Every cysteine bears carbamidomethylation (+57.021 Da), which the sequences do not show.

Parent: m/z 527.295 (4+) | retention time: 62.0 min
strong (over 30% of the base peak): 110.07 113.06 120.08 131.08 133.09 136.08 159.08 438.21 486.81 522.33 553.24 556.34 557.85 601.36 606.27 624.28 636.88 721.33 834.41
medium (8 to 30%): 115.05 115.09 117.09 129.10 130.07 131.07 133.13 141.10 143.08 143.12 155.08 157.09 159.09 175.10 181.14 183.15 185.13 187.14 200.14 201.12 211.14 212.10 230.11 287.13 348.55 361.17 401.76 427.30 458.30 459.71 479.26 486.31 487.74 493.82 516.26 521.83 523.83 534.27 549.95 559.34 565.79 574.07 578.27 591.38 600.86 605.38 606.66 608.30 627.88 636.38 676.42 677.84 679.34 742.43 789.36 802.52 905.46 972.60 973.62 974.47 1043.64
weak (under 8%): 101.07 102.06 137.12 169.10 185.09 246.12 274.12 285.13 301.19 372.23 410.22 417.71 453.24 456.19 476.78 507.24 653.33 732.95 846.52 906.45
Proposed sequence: APGPWDPLASAAGLKEGGKRK (prob. 0.90)
PTMs: none
Elemental formula: C94H152N28O27
Cleavages seen: 10 of 20
Source protein: DnaJ homolog subfamily B member 6 (DNAJB6, O75190)
Location: 288-308
Organism: Homo sapiens
Stretches of unproven order: A1-P2, G3-D6, K15-K21
Fragment annotation:
| m/z | ion |
|---|---|
| 102.06 | imm. E |
| 129.10 | y1-H2O |
| 141.10 | a2 |
| 159.09 | imm. W |
| 169.10 | b2 |
| 212.10 | int ASA-H2O |
| 230.11 | int ASA |
| 348.55 | y10^3 |
| 372.23 | y11^3 |
| 401.76 | y7^2 |
| 438.21 | int PGPW |
| 458.30 | y8^2 |
| 486.81 | y9^2 |
| 522.33 | y10^2 |
| 557.85 | y11^2 |
| 601.36 | y12^2 |
| 606.27 | b6-H2O |
| 624.28 | b6 |
| 627.88 | y13-H2O^2 |
| 636.88 | y13^2 |
| 721.33 | b7 |
| 732.95 | y15-H2O^2 |
| 834.41 | b8 |
| 905.46 | b9 |
| 972.60 | y9 |
| 974.47 | b10-H2O |
| 1043.64 | y10 |

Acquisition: The sample was taken from Homo sapiens. Experimental condition: strain: Jurkat; extract: K-GG peptide immunoprecipitation; method: SILAC triple labelling (light/medium/heavy), basic reversed-phase fractionation; fraction: basic reversed-phase fraction 4. Enzyme used for proteolysis: trypsin. Fragmentation technique: HCD.